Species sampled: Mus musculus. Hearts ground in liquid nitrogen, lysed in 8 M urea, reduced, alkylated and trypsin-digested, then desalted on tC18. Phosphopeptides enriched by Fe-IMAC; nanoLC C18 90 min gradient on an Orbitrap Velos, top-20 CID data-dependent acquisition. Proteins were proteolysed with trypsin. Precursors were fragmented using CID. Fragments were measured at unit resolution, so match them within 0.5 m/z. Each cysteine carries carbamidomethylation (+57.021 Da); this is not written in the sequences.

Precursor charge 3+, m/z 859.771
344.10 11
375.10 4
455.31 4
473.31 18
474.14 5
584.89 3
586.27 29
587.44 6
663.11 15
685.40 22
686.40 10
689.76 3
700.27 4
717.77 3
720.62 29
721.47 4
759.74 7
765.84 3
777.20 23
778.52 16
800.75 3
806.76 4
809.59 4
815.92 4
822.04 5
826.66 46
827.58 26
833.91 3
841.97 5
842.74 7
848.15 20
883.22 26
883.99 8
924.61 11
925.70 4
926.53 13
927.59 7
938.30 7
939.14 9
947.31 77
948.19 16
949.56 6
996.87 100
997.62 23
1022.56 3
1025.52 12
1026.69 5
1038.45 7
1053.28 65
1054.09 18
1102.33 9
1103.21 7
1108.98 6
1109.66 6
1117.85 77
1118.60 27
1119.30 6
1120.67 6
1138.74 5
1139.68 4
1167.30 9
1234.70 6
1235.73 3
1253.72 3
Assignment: (fo)-SEVELVQIVIDGVNYLVDCEKK
Probability correct: 0.90
Not ruled out: none in contention
Formula: C113H185N27O39S
Intensity explained: 68%
Backbone bonds with an ion: 12 of 21
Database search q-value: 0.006
Organism: Mus musculus
Observed mass: 2576.291 Da
Order not fixed by the main ion series: S1-E2, G12-V13, N14-L16, V17-K22
Peaks accounted for:
344.10 11 b3
375.10 4 ?
455.31 4 ?
473.31 18 b4
474.14 5 b4 13C
584.89 3 y9++
586.27 29 b5
587.44 6 b5 13C
663.11 15 y11++
685.40 22 b6
686.40 10 b6 13C
689.76 3 ?
700.27 4 ?
717.77 3 ?
720.62 29 y12++
721.47 4 ?
759.74 7 ?
765.84 3 ?
777.20 23 y13++
778.52 16 y6
800.75 3 ?
806.76 4 ?
809.59 4 ?
815.92 4 ?
822.04 5 ?
826.66 46 y14++
827.58 26 ?
833.91 3 ?
841.97 5 ?
842.74 7 ?
848.15 20 ?
883.22 26 y15++
883.99 8 ?
924.61 11 ?
925.70 4 ?
926.53 13 b8
927.59 7 b8 13C
938.30 7 ?
939.14 9 ?
947.31 77 y16++
948.19 16 ?
949.56 6 ?
996.87 100 y17++
997.62 23 ?
1022.56 3 ?
1025.52 12 b9
1026.69 5 b9 13C
1038.45 7 ?
1053.28 65 y18++
1054.09 18 ?
1102.33 9 ?
1103.21 7 ?
1108.98 6 ?
1109.66 6 ?
1117.85 77 y19++
1118.60 27 ?
1119.30 6 ?
1120.67 6 b10-H2O
1138.74 5 b10
1139.68 4 b10 13C
1167.30 9 y20++
1234.70 6 ?
1235.73 3 ?
1253.72 3 b11